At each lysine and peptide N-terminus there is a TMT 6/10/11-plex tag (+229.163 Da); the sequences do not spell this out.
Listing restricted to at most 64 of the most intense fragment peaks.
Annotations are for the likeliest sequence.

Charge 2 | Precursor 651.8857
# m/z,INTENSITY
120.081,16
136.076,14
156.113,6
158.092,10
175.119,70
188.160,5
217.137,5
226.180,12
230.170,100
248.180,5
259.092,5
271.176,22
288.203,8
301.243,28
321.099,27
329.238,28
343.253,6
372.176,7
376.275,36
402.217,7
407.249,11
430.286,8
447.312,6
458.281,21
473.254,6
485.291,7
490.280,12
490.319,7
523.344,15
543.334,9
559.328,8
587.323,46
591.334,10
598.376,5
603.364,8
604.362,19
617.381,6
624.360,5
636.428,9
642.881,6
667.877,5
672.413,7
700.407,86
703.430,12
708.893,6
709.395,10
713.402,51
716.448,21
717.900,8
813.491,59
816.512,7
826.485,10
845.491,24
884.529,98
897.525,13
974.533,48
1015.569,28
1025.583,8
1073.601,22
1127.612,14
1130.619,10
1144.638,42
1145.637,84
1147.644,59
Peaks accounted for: y1 +R = 175.119, y2 +L = 288.203, y4 +AM = 490.280, y5 +I = 603.364, y6 +L = 716.448, y7 +E = 845.491, y8 +E = 974.533, b1 +V = 329.238, b2 +E = 458.281, b3 +E = 587.323, b4 +L = 700.407, b5 +I = 813.491, b6 +A = 884.529, b7 +M = 1015.569, y1-NH3 = 158.092, y2-NH3 = 271.176, y3-NH3 = 402.217, y4-NH3 = 473.254, a1 = 301.243, a2 = 430.286, a3 = 559.328, a4 = 672.413, precursor-H2O++ = 642.881, int(EE) = 259.092, int(EEL) = 372.176, whole tag = 230.170
Suggested sequence: VEELIAMLR [confident]
Modifications: only the fixed ones; Mass error: -0.9 ppm; Explained intensity: 56%; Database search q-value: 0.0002; Precursor neutral mass: 1301.757 Da

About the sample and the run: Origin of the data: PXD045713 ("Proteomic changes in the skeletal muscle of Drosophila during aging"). The specimen is from Drosophila melanogaster. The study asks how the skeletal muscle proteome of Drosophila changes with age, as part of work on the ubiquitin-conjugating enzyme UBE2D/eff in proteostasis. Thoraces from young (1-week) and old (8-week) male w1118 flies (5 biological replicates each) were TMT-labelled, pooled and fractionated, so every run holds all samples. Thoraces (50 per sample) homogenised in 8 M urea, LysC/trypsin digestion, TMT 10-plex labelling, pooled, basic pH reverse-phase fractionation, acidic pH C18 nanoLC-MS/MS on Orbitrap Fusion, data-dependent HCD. Conditions of this sample: run type: fraction series; strain: w1118; material: thorax (skeletal muscle), male; mixed conditions: age 1 week and 8 weeks; fraction: 11. The digesting enzyme was trypsin. Spectra from Orbitrap Fusion, fragmentation method HCD.